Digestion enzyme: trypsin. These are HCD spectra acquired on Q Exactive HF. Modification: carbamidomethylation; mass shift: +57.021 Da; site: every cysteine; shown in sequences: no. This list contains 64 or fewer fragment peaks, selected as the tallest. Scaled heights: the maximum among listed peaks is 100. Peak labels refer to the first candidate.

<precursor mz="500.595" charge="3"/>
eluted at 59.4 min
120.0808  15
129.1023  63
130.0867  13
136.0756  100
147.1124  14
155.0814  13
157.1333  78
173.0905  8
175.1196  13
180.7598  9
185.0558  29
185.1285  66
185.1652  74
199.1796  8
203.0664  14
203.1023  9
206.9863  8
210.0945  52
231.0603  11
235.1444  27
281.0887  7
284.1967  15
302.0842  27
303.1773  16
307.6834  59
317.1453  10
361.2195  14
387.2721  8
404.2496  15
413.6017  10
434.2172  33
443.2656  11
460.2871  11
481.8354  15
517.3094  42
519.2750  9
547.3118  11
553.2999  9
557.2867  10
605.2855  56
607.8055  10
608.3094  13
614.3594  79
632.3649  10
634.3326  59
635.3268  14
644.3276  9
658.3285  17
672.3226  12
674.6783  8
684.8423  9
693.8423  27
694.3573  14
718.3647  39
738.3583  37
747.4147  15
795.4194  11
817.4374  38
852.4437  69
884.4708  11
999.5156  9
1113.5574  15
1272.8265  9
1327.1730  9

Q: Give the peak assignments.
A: 147.1124: y1 +K, 404.2496: y3 +KE, 519.2750: y4 +D, 632.3649: y5 +L, 795.4194: y6 +Y, 852.4437: y7 +G, 999.5156: y8 +F, 1113.5574: y9 +N, 557.2867: y9^2, 607.8055: y10^2 +T, 658.3285: y11^2 +T, 693.8423: y12^2 +A, 185.1285: b2 +IA, 129.1023: y1-18, 130.0867: y1-17, 307.6834: y5-18^2, 684.8423: y12-18^2, 157.1333: a2, 155.0814: internal AT-18, 173.0905: internal AT, 203.1023: internal TT, 317.1453: internal TTN, 120.0808: immonium F, 136.0756: immonium Y, 608.3094: y10^2 M+1

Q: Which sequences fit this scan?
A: IATTNFGYLDKEK (secure, 99%)
Looks chimeric with: LVDDKAELPGVVSR (3+, m/z 499.95): 175.1196: y1, 361.2195: y3, 460.2871: y4, 517.3094: y5, 614.3594: y6, 884.4708: b8